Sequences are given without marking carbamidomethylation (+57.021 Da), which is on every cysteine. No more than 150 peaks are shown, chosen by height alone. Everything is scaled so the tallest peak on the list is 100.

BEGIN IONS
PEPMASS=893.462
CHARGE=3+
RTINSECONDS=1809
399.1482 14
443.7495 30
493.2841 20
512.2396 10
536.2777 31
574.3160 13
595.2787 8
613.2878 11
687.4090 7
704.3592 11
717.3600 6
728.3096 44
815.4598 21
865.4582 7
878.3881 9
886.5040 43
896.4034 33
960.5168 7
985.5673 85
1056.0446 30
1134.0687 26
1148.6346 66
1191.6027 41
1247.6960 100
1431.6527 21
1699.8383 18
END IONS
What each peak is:
int. PADD	399.1482
b9^2	443.7495
b10^2	493.2841
y5	536.2777
b6	574.3160
b7	687.4090
y7	704.3592
b8	815.4598
b9	886.5040
b10	985.5673
b11	1148.6346
b12	1247.6960
y14	1431.6527
Proposed sequence: KGSITSIQAVYVPADDLTDPAPATTF
ID confidence: 90%
Modified residues: none; Elemental formula: C120H188N28O41; Calculated mass: 2677.3487 Da; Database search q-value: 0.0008; Neutral mass: 2677.364 Da; Residues whose order the peaks leave open: K1-S6, P13-D19, P20-A21, P22-F26

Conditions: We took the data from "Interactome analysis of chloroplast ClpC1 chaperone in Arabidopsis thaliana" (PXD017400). The sample was taken from Arabidopsis thaliana. Sample details: material: rosette leaf, StrepTactin affinity eluate. Digest: trypsin. The data come from Q Exactive.